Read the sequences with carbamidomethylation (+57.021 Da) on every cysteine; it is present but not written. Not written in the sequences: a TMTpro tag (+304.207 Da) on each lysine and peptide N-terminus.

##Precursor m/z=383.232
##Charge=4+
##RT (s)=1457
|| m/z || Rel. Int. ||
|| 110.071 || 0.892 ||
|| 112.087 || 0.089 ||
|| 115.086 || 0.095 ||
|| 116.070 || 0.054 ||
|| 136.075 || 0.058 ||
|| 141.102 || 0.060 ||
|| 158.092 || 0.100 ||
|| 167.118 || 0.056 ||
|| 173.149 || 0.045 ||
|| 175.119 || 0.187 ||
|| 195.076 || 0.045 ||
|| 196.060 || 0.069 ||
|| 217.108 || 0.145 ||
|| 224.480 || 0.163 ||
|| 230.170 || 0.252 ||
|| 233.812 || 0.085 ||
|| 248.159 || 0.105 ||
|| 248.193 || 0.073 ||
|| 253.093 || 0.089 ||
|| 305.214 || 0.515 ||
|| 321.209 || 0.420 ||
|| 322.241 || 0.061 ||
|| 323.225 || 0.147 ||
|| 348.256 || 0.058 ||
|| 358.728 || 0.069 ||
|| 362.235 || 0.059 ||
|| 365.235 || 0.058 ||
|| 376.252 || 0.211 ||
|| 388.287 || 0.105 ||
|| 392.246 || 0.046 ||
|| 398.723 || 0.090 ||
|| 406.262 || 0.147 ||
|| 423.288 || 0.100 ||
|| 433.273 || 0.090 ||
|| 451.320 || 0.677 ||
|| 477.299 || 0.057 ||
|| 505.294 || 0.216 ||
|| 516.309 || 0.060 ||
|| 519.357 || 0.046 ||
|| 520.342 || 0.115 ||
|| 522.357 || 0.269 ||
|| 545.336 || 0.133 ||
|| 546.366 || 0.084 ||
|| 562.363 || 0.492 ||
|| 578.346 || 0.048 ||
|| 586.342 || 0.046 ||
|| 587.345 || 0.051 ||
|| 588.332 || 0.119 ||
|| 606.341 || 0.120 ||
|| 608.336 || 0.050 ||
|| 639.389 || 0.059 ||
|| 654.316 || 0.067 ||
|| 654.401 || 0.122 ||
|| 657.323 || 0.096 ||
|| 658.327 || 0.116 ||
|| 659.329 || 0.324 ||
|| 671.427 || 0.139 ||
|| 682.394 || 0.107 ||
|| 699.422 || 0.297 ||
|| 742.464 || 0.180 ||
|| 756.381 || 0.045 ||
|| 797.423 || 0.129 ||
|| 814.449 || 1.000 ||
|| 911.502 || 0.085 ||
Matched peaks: 110.071 -> Imm-H, 112.087 -> Imm-R-NH3, 233.812 -> b(3)+++, 253.093 -> internal HD, 305.214 -> intact tag, 398.723 -> b(4)-H2O++, 406.262 -> b(1), 451.320 -> y(1), 522.357 -> y(2), 545.336 -> b(2)-NH3, 562.363 -> b(2), 671.427 -> a(3), 682.394 -> b(3)-NH3, 699.422 -> b(3), 797.423 -> b(4)-NH3, 814.449 -> b(4), 911.502 -> b(5)
Match: TRHDPPAK
Conf.: 99%
Mods: only the fixed ones
Chemical formula: C55[13C]14H114N16[15N]4O18
Calculated monoisotopic mass: 1528.8971 Da
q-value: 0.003
Protein match: Small ribosomal subunit protein mS26 (Mrps26, Q80ZS3)
Protein positions: 29-36
Organism: Mus musculus
Order not shown by the fragments: none

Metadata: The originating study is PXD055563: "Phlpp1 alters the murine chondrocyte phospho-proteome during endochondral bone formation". The sample comes from Mus musculus. Recorded for this sample: material: chondrocytes; extract: total protein (unenriched); fraction: 04. Digestion protease: trypsin. The peptides were measured on Orbitrap Fusion Lumos.